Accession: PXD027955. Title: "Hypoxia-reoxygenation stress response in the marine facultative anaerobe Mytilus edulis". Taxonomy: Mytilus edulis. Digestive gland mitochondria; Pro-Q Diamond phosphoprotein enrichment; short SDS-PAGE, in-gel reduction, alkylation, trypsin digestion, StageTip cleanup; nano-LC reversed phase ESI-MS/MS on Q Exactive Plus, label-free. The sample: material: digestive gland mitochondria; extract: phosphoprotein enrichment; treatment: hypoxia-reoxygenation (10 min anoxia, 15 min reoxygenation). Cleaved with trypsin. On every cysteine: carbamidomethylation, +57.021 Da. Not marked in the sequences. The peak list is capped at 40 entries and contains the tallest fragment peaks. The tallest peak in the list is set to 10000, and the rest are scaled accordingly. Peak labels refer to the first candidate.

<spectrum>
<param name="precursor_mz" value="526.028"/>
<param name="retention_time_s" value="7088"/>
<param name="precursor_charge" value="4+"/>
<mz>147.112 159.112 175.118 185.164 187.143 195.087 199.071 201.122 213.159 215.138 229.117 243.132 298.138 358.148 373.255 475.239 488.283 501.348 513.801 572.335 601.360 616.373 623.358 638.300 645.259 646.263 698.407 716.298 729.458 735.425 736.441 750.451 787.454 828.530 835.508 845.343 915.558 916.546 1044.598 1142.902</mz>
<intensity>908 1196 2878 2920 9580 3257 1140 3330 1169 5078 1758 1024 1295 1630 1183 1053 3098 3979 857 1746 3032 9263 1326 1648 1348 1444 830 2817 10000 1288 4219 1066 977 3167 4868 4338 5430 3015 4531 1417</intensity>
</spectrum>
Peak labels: 729.458 = y6 | 616.373 = y5 | 915.558 = y8 | 215.138 = EL-CO internal | 1044.598 = y9 | 845.343 = b8 | 501.348 = y4 | 201.122 = VE-CO internal | 195.087 = b2 | 828.530 = y7 | 185.164 = LV-CO internal | 716.298 = b7 | 229.117 = VE internal | 572.335 = y10(2+) | 358.148 = b3 | 645.259 = b6 | 213.159 = LV internal | 243.132 = EL internal | 147.112 = y1 | 513.801 = y9-H2O(2+)
Leading candidate: GHYTEGAELVESVIDVVRK
ID confidence: 0.99
Not ruled out: none
Mods: none
Molecular formula: C92H149N25O31
Explained intensity: 60%
Cleavages seen: 13 of 18
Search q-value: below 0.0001
Protein: Tubulin beta chain (MEDL_33024, A0A8S3SMX0)
Residues: 104-122
Protein's organism: Mytilus edulis
Measured neutral mass: 2100.083 Da
Order taken from the database: G1-H2, T4-G6, V16-R18